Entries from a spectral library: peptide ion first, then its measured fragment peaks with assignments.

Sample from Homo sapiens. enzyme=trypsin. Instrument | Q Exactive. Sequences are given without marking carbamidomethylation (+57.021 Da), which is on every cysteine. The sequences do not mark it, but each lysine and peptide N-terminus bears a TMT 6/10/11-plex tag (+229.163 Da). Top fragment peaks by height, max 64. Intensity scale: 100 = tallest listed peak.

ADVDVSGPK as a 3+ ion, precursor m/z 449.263
110.071 6
117.066 2
120.081 3
136.075 8
140.070 3
141.102 4
155.081 2 internal GP
158.092 2
160.042 1
169.097 3 internal VS-H2O
175.119 5
175.156 4
176.159 6
187.107 3 internal VS
188.159 7
203.102 6
229.166 2
230.170 62 intact tag
237.167 25 y2²⁺
244.157 3
248.180 6
264.154 2
273.212 4 a1
301.206 8 b1
313.243 3
315.258 2
331.253 3
343.253 5
344.249 2
345.196 1
359.212 2
359.247 3 y1-NH3
363.023 2
365.238 3
375.272 3
376.275 100 y1
386.259 2
393.233 4
416.233 45 b2
458.280 4
463.307 2
473.328 30 y2
475.342 2
476.346 2
487.307 9 a3
505.317 27
508.259 18
511.342 2
515.302 18 b3
530.349 14 y3
532.328 2
551.302 7
558.344 9
576.354 6
599.370 2 y4-H2O
606.364 10
617.380 11 y4
623.286 70
629.327 3
630.328 99 b4
694.360 2
701.402 3 a5
722.354 5
729.397 4 b5
Chance of being right: 99%

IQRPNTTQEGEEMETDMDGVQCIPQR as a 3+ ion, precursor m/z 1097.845
111.055 13
112.087 18 imm(R-NH3)
114.441 11
115.086 25
121.602 13
132.763 12
138.055 16
141.447 13
167.081 18
175.119 67 y1
175.156 20
188.159 25
195.076 24
226.118 42 internal PQ
230.170 100 intact tag
233.093 14
272.171 15
286.151 16 y2-NH3
289.096 19 internal QC
315.259 32 a1
316.112 16 internal EGE
340.198 19
343.253 32 b1
348.832 15
383.203 55 y3-NH3
400.229 78 y3
471.313 18 b2
543.179 15
582.393 19
585.391 24
610.386 22 b3-NH3
637.576 16
649.359 17 b9²⁺
673.344 31 y5
675.221 21
703.211 17
742.388 40 b11²⁺
792.912 18
793.414 26
801.404 27 y6
806.909 22 b12²⁺
807.410 29 b12²⁺ 13C
957.491 92 y8
1025.893 15
1045.495 20
1072.519 24 y9
1168.514 18
1203.557 36 y10
1264.298 19
1419.629 17 y12
1681.997 18
3211.619 20
Chance of being right: 99%

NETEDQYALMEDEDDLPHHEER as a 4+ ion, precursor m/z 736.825
110.071 6 imm(H)
114.054 4
119.049 4
133.060 5
136.075 100 imm(Y)
146.063 20
147.113 16
157.133 5
169.133 9
174.058 12
175.119 20 y1
181.060 5
199.071 6
211.009 4
227.066 13 internal ED-H2O
230.170 6 intact tag
235.118 4 internal PH
237.123 11
243.097 6
244.092 5 internal DQ
245.076 10 internal ED
247.107 7
265.118 12
284.087 9
288.202 7
290.113 4
293.112 6
300.082 5
302.097 5
304.161 8 y2
310.175 31
318.093 8
344.212 6 b1
401.144 10
404.225 5
408.139 11
409.171 4
419.156 12
425.201 11
433.204 5 y3
433.296 5
473.256 9 b2
509.188 5
530.187 8
536.234 5
548.198 6
554.245 11
570.262 10 y4
574.302 9 b3
703.344 15 b4
707.321 5 y5
717.307 14
729.388 7
790.388 4
804.374 24 y6
816.420 7
818.364 34 b5
917.454 8 y7
918.441 5 a6
946.428 24 b6
1038.443 4
1057.564 6
1117.510 6
1153.468 4
Chance of being right: 99%